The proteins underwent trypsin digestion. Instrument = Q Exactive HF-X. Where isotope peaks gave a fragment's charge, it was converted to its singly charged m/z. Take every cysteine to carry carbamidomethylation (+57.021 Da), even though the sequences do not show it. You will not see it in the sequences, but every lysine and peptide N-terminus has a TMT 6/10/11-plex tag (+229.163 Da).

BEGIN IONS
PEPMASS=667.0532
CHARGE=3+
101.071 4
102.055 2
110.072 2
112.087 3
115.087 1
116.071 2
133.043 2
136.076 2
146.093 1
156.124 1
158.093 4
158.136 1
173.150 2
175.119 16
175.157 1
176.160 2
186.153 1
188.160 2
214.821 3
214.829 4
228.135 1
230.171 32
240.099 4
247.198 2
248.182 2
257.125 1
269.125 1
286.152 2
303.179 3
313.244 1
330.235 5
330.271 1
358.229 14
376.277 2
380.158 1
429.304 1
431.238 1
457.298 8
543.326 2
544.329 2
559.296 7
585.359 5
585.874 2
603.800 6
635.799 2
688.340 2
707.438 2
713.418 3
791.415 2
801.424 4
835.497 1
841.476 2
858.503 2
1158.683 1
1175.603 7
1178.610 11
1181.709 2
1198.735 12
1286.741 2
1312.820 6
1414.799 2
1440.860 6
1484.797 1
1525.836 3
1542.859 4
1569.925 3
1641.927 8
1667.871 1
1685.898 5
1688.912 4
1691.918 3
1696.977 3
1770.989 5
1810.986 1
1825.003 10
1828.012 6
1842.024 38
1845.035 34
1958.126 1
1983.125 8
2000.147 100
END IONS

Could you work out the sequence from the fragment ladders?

In neutral form, the 3+ precursor at m/z 667.0532 has a mass of 1998.138 Da.

y ions: C-terminus first, starting mass water plus a proton (19.018):
y1 175.119: +156.101 = R
y2 303.179: +128.060 = Q
y3 431.238: +128.059 = Q
y4 559.296: +128.058 = Q
y5 688.340: +129.044 = E
y6 801.424: +113.084 = L/I
y7 1158.683: +357.259 = K(+229.16)
y8 1286.741: +128.058 = Q
y9 1414.799: +128.058 = Q
y10 1542.859: +128.060 = Q
y11 1641.927: +99.068 = V
Final y -> MH+: 357.22 = Q with the terminal +229.16

With a proton (1.007) as the starting point, the b ladder from the N-terminus reads:
b1 358.229: +357.222 = Q with the terminal +229.16
b2 457.298: +99.069 = V
b3 585.359: +128.061 = Q
b4 713.418: +128.059 = Q
b5 841.476: +128.058 = Q
b6 1198.735: +357.259 = K(+229.16)
b8 1440.860: +242.125 = a mass that would fit E + L/I
b10 1696.977: +256.117 = perhaps Q + Q
From the final b ion to the full peptide (MH+, water subtracted): 284.16 = a mass that would fit Q + R

Result: QVQQQKLEQQQR, 1998.138 Da (calculated). Telling L from I takes more than these masses.

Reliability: firm
Assignments: 175.12: y1+, 303.18: y2+, 431.24: y3+, 559.30: y4+, 688.34: y5+, 801.42: y6+, 1158.68: y7+, 1286.74: y8+, 1414.80: y9+, 1542.86: y10+, 1641.93: y11+, 358.23: b1+, 457.30: b2+, 585.36: b3+, 713.42: b4+, 841.48: b5+, 1198.74: b6+, 1440.86: b8+, 1696.98: b10+, 158.09: y1-NH3+, 286.15: y2-NH3+, 1525.84: y10-NH3+, 1181.71: b6-NH3+, 330.24: a1+, 429.30: a2+, 101.07: imm(Q), 102.06: imm(E), 112.09: imm(R-NH3), 230.17: whole tag